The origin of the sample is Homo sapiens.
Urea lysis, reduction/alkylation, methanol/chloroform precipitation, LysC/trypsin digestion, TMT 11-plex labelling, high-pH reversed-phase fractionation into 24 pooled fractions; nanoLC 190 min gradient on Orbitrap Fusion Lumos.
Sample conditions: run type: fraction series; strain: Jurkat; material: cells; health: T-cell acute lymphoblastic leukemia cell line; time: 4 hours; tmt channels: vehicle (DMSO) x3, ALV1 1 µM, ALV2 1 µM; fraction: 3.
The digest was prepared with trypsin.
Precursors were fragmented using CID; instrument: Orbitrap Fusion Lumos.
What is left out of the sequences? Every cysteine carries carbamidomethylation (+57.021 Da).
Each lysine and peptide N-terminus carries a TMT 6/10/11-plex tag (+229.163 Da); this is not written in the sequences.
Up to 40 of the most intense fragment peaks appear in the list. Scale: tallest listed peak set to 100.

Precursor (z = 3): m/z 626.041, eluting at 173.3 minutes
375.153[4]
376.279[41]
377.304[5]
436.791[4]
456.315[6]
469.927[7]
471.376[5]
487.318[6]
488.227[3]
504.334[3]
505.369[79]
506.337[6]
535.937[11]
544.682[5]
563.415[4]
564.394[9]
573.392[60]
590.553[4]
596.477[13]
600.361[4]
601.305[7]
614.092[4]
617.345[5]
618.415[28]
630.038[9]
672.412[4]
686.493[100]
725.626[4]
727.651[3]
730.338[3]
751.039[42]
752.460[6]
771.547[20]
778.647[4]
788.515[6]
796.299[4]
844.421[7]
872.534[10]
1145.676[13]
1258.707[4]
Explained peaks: 376.279 -> y1 +K, 618.415 -> y3 +LE, 788.515 -> y5 +GL, 672.412 -> b4, 872.534 -> b6 +VT, 1258.707 -> b10, 487.318 -> y2-H2O
Putative IDs:
* LDTLVTSEGLLEK - probable, 90%
PTMs: only the fixed ones; Bonds covered: 5 of 12; Source protein: Zinc finger protein 407 (ZNF407, Q9C0G0); Location: 382-394; Species: Homo sapiens; Residues the ladder does not order: L1-L4, V5-T6, S7-E8, G9-L10, L11-E12